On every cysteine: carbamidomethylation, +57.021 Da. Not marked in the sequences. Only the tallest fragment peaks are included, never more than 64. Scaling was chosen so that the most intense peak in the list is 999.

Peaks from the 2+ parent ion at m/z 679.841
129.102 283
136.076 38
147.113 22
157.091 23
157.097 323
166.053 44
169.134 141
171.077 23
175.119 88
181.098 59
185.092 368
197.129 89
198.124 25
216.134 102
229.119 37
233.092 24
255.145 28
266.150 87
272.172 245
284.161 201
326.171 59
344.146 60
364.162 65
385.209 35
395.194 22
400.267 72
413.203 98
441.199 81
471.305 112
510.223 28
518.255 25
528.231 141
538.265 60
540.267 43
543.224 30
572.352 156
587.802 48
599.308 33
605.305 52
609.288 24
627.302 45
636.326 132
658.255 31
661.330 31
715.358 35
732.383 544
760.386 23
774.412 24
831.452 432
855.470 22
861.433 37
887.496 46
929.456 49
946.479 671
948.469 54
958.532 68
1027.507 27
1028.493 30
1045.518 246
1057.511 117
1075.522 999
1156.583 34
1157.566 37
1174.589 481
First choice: unknown
Observed mass: 1357.667 Da

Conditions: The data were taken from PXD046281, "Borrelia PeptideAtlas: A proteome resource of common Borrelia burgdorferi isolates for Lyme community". Sample origin: Borreliella burgdorferi. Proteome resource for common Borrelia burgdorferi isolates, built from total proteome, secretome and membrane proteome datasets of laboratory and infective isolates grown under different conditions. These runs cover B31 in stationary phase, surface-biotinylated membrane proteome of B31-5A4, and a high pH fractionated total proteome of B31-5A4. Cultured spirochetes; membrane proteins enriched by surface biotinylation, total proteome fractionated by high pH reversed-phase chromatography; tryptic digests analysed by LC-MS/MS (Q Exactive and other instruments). Sample conditions: run type: fraction series; strain: B31-5A4; extract: total proteome, high pH reversed-phase fractionation; fraction: fraction 11.